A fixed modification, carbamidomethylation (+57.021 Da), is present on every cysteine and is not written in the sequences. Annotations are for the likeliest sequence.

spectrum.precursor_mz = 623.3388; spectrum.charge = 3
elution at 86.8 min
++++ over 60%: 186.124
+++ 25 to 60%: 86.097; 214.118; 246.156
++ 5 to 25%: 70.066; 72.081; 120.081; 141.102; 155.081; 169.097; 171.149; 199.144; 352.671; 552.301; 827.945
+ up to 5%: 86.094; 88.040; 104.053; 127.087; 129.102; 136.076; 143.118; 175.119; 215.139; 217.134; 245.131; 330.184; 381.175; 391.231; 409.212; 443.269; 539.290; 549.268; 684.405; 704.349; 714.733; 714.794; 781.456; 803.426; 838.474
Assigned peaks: 175.119 = y1 +R, 246.156 = y2 +A, 684.405 = y6, 781.456 = y7 +P, 391.231 = y7^2, 838.474 = y8 +G, 827.945 = y16^2, 552.301 = y16^3, 214.118 = b2 +NV, 186.124 = a2, 127.087 = int PG-CO, 155.081 = int PG, 381.175 = int PGPE, 70.066 = immonium P, 72.081 = immonium V, 86.097 = immonium L/I, 88.040 = immonium D
Peptide call: NVPGPESVHLGPPLLDAR (0.90)
Modified residues: none
Formula: C83H134N24O25
Calculated monoisotopic mass: 1866.9952 Da
Share of listed intensity explained: 74%
Bond coverage: 6 of 17
Taxon: Cryptococcus neoformans

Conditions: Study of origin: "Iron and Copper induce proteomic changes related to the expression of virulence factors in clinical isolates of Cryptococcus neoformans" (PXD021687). Sample species: Cryptococcus neoformans VNI. enzyme=trypsin. Recorded on Q Exactive HF.